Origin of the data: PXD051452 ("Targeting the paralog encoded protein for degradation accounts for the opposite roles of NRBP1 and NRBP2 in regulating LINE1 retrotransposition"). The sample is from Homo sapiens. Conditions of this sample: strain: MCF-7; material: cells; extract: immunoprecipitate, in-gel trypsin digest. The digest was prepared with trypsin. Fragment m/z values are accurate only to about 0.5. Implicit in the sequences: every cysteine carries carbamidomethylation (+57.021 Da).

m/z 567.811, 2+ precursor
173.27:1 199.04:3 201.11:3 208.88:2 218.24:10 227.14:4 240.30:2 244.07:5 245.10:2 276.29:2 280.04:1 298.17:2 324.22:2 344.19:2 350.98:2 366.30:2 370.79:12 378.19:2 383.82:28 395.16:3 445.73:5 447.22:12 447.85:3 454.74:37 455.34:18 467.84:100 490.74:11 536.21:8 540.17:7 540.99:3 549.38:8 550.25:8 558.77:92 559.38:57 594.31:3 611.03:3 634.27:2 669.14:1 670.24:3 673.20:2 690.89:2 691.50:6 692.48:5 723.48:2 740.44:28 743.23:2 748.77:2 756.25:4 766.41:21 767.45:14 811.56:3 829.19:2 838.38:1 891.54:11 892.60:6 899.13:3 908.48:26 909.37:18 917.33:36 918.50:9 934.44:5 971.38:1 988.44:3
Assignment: (+26.02)-EAPAPPKAEAK - favoured, 80% or something unlisted - outside chance, 20%
Peak labels: [(558.77, "precursor-H2O^2"), (454.74, "y(9)^2"), (917.33, "b(9)"), (740.44, "y(7)"), (908.48, "y(9)"), (909.37, "y(9)+i"), (370.79, "y(7)^2"), (891.54, "y(9)-NH3"), (490.74, "y(10)^2"), (218.24, "y(2)"), (918.50, "b(9)+i"), (892.60, "y(9)-NH3+i"), (227.14, "b(2)"), (811.56, "y(8)"), (395.16, "b(4)"), (199.04, "a(2)"), (988.44, "b(10)"), (201.11, "y(2)-NH3"), (324.22, "b(3)"), (723.48, "y(7)-NH3")]